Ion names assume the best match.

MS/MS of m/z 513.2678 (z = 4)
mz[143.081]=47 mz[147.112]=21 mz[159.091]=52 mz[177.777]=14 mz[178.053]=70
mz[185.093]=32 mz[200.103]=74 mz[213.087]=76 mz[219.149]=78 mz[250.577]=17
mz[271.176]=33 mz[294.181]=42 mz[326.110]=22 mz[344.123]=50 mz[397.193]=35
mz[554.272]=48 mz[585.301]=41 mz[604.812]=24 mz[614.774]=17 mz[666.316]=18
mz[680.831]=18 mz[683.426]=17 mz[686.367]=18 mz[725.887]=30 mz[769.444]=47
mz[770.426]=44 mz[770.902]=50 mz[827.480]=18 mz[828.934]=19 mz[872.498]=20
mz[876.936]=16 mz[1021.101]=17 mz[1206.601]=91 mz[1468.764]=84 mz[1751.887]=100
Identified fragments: 1751.887 = y_16; 1468.764 = y_13; 200.103 = b_3; 143.081 = b_2; 294.181 = y_2; 725.887 = y_13-H2O²⁺; 147.112 = y_1; 872.498 = y_8; 686.367 = y_12²⁺
Shortlist:
1. AAGVPDAPSHFQHTAGLVFK - 90%
Intensity explained: 31%
Precursor neutral mass: 2049.042 Da
Stretches of unproven order: P5-A7, S9-Q12, H13-V18

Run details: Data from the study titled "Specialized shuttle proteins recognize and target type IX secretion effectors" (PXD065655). Sample: Flavobacterium johnsoniae. The sample: strain: CJ1827 (streptomycin-resistant derivative of ATCC 17061); material: cell lysate; medium: Casitone Yeast Extract (CYE); extract: anti-GFP co-immunoprecipitation after DSSO cross-linking. Digestion of the proteins employed trypsin. MS/MS acquired on Q Exactive Plus. Processing: isotope clusters collapsed and converted to charge 1; other peaks left as measured.